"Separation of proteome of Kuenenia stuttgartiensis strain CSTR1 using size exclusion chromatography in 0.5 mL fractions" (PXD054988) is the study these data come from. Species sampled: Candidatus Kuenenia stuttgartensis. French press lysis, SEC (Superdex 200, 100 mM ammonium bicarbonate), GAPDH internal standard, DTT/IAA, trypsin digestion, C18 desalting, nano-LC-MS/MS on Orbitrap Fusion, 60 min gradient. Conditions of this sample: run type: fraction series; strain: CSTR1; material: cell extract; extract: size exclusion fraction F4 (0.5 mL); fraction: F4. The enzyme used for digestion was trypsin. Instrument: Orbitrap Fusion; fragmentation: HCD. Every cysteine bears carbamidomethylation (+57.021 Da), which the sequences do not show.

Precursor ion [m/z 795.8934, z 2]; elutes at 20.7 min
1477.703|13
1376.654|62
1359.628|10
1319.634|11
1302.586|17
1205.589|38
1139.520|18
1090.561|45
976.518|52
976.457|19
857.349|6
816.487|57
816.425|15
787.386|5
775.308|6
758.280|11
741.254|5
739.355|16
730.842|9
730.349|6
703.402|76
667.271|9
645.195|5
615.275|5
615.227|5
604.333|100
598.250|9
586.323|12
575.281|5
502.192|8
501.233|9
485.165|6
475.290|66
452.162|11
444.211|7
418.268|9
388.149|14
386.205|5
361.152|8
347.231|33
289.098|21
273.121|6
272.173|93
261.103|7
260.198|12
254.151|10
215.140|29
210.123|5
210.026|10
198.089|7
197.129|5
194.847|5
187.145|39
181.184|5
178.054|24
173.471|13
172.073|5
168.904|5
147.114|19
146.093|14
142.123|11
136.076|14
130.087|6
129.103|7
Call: ITGNDNCLVEGASIK
Confidence: very strong
Chemical formula: C65H111N19O25S
Calculated monoisotopic mass: 1589.7719 Da
Explained intensity: 69%
Bonds covered: 14 of 14
Precursor neutral mass: 1589.772 Da
Peak identities: 129.10 y1-H2O; 130.09 y1-NH3; 147.11 y1; 172.07 int(GN); 187.15 a2; 197.13 b2-H2O; 215.14 b2; 254.15 b3-H2O; 260.20 y2; 273.12 int(TGN); 347.23 y3; 386.21 b4; 388.15 int(TGND); 418.27 y4; 475.29 y5; 501.23 b5; 586.32 y6-H2O; 598.25 b6-NH3; 604.33 y6; 615.28 b6; 703.40 y7; 730.35 y14-H2O²⁺; 730.84 y14-NH3²⁺; 739.36 y14²⁺; 758.28 b7-NH3; 775.31 b7; 787.39 precursor-NH3²⁺; 816.49 y8; 976.52 y9; 1090.56 y10; 1205.59 y11; 1319.63 y12; 1359.63 y13-NH3; 1376.65 y13; 1477.70 y14